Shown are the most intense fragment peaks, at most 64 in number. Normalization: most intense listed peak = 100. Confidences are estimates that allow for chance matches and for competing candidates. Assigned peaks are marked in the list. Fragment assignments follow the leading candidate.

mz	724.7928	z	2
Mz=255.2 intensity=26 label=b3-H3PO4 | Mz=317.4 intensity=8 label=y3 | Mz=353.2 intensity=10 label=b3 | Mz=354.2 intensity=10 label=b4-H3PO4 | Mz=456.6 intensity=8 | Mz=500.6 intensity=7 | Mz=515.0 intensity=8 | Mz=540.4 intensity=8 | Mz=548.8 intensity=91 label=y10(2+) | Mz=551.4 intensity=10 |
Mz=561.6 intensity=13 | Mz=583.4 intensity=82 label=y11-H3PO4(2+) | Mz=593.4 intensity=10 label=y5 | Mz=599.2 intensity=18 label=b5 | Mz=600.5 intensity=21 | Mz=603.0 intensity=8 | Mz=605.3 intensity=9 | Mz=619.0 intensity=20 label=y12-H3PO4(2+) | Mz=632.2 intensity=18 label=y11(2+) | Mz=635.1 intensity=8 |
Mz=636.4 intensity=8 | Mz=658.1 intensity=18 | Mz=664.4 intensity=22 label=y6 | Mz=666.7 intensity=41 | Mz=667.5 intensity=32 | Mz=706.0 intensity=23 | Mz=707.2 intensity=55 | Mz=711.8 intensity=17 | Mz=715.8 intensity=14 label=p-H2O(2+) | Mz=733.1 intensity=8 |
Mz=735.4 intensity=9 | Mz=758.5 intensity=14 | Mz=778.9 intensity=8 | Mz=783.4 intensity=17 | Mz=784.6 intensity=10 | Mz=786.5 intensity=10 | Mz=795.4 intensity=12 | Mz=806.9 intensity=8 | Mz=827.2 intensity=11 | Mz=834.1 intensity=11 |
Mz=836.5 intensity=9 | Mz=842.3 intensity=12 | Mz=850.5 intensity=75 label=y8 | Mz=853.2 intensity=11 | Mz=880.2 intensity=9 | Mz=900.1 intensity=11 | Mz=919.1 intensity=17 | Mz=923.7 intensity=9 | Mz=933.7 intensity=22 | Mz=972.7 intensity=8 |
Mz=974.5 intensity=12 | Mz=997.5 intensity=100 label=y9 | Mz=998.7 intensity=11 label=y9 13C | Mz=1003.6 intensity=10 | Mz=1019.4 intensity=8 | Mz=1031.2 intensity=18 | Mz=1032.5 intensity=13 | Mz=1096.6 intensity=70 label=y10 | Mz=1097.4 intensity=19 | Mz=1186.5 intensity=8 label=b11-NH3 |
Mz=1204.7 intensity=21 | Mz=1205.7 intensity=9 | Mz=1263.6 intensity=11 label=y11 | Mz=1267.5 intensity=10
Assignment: NAS(ph)VM(ox)GEAM(ox)EAVK (prob. 99%)
Modifications: phosphorylation on S3, oxidation on M5 and oxidation on M9 | Cleavages seen: 7 of 12 | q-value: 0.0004 | Neutral mass: 1447.571 Da | Order not shown by the fragments: N1-A2, G6-E7, M9-E10, A11-K13

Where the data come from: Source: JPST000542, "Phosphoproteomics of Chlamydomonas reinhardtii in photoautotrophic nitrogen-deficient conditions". The sample: organism: Chlamydomonas reinhardtii; material: cells; genotype: wild type; medium: photoautotrophic, nitrogen-deficient, air with 5% CO2. Digest: trypsin. Spectra were acquired on LTQ Orbitrap. MS2 resolution: low (0.5 m/z tolerance).